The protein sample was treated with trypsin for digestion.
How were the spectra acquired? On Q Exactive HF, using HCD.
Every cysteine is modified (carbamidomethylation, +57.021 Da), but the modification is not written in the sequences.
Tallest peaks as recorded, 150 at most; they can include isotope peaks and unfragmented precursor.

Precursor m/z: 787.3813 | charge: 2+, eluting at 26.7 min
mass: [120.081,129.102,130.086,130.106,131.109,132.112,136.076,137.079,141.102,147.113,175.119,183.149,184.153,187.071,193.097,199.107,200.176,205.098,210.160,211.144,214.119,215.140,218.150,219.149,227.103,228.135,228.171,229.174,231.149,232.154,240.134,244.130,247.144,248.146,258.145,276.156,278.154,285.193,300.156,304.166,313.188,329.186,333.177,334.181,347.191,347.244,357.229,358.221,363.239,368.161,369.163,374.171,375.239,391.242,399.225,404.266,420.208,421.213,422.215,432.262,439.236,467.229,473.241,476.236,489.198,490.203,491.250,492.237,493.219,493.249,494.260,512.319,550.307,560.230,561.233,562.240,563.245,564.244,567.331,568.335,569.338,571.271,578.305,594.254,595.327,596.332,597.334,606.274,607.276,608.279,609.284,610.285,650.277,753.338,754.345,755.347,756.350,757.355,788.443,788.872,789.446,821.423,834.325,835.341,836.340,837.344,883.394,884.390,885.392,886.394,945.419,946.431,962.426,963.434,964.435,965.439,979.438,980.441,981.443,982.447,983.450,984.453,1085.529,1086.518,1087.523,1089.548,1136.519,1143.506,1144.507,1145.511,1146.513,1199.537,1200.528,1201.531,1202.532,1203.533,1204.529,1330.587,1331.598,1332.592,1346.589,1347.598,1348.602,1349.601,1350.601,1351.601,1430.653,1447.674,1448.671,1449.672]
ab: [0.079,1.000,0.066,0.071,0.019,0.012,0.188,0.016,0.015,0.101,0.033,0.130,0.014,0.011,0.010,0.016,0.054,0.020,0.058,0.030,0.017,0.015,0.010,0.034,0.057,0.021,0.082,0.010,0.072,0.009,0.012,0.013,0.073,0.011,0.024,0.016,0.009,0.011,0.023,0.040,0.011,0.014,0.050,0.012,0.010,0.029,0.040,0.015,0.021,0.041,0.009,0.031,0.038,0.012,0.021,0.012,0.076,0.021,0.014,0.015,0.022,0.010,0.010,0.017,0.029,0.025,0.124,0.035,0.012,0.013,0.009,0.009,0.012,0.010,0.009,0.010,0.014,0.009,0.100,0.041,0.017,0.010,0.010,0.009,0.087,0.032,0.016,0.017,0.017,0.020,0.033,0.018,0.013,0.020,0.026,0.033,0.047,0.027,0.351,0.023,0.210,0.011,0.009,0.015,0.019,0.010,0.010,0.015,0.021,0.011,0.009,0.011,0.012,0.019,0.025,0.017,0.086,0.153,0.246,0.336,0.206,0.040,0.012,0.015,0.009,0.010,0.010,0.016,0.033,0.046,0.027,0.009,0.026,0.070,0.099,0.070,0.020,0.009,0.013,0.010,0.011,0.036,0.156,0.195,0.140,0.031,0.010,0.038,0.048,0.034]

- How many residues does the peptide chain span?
  Number of residues: 14.

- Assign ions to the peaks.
  y1 at 147.113, y2 at 276.156, y3 at 333.177, y4 at 420.208, y5 at 491.250, y6 at 606.274, y7 at 753.338, y9 at 979.438, y11 at 1199.537, y12 at 1346.589, b2 at 228.171, b3 at 375.239, b4 at 432.262, b5 at 595.327, b7 at 821.423, y1-H2O at 129.102, y1-NH3 at 130.086, y2-H2O at 258.145, y5-H2O at 473.241, y9-NH3 at 962.426, y10-NH3^2 at 563.245, b2-H2O at 210.160, b2-NH3 at 211.144, b3-H2O at 357.229, b5-NH3 at 578.305, b8-NH3^2 at 476.236, a2 at 200.176, a3 at 347.244, a4 at 404.266, a5 at 567.331, internal VFG at 304.166, internal FGY at 368.161, internal PEF at 374.171, internal VFGY at 467.229, internal PEFD at 489.198, immonium F at 120.081, immonium Y at 136.076, y1-H2O isotope at 130.106, y1-H2O 2nd isotope at 131.109, immonium Y isotope at 137.079, b2 isotope at 229.174, y3 isotope at 334.181, internal FGY isotope at 369.163, y4 isotope at 421.213, a5 isotope at 568.335, a5 2nd isotope at 569.338, b5 isotope at 596.332, b5 2nd isotope at 597.334

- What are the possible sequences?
  KVFGYPEFDASGEK - firm

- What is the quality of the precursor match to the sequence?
  A theoretical m/z of 787.3803 puts the error at +1.3 ppm.

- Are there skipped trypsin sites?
  Uncut after K1; total 1.

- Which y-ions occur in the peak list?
  y1, y2, y3, y4, y5, y6, y7, y9, y11 and y12.

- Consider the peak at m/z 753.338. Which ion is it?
  The peak at m/z 753.338 is assigned to y7, which represents the last 7 residues (FDASGEK), charge 1+.